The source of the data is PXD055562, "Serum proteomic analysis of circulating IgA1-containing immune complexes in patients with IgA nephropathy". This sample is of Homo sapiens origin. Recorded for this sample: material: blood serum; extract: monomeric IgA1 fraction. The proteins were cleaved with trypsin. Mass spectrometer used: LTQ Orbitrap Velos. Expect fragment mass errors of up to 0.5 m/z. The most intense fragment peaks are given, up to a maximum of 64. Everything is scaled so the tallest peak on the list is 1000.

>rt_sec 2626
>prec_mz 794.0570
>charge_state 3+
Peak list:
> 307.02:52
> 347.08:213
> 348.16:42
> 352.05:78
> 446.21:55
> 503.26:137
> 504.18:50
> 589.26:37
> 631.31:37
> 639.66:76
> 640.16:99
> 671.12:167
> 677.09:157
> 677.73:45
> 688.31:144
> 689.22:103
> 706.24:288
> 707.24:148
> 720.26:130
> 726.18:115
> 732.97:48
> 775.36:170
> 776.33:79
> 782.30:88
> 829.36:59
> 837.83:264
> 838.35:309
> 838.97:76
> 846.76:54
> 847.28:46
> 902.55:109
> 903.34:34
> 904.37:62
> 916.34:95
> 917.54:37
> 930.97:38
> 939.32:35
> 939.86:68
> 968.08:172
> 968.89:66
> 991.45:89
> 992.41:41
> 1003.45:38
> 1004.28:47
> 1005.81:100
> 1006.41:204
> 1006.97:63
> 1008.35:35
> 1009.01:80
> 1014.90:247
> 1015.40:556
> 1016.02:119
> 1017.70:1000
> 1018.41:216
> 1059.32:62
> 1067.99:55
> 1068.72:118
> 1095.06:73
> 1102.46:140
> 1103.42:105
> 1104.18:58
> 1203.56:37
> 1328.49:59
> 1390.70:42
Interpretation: SCDLEEVMVDALVSNKPEFVR (0.25); SGTLSPEIFEKSTIDSNENRR (0.05); anything else (0.70)
The fragments do not clearly separate these candidates.
Annotation, assuming the first: 677.09 b6 | 688.31 y12++ | 775.36 y6 | 916.34 b17++ | 1006.41 b9